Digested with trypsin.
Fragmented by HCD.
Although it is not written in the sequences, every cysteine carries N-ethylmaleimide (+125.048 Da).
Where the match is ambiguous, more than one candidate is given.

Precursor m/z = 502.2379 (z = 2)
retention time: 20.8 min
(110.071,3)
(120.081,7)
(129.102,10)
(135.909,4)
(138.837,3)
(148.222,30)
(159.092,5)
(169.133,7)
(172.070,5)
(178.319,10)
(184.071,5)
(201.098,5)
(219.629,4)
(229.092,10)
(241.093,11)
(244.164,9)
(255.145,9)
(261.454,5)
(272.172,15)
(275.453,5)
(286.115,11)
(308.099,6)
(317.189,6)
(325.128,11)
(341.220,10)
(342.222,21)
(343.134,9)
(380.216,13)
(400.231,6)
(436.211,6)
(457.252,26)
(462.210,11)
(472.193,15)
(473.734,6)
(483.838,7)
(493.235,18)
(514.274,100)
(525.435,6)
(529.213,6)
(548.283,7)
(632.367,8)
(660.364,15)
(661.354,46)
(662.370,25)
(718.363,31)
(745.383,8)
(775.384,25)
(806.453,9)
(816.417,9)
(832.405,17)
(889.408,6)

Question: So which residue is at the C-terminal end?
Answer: R = arginine.

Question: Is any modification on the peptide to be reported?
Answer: No modification to report.

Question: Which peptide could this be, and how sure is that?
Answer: GGGGGGFGGGAPR, 99%

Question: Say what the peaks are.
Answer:
272.172,y(2)
400.231,y(4)
457.252,y(5)
514.274,y(6)
718.363,y(8)
775.384,y(9)
832.405,y(10)
473.734,y(12)++
172.070,b(3)
229.092,b(4)
286.115,b(5)
343.134,b(6)
255.145,y(2)-NH3
325.128,b(6)-H2O
472.193,b(7)-H2O
529.213,b(8)-H2O
201.098,a(4)
493.235,p-H2O++
120.081,immonium F

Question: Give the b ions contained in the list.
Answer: b3, b4, b5 and b6.

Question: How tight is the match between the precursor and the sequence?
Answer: The mass error is -1.9 ppm, as the calculated m/z is 502.2388.